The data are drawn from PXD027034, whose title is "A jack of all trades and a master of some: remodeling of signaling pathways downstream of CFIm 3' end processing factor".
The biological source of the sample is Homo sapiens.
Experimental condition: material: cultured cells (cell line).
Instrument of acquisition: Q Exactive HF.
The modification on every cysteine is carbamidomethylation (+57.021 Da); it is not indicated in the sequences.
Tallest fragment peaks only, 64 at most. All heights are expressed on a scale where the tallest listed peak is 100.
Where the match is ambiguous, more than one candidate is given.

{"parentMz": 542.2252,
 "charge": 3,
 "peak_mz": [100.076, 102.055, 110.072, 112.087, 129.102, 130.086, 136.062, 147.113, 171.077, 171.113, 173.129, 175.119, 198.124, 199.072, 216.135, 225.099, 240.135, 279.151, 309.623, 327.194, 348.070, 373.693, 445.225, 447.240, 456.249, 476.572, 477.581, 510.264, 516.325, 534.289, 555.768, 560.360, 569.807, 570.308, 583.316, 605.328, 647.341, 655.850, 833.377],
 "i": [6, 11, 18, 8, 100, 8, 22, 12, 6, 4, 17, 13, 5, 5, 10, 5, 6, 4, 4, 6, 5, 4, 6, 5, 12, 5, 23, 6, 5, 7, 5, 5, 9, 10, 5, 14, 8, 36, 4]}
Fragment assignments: no ion series assigned
Peptide: unassigned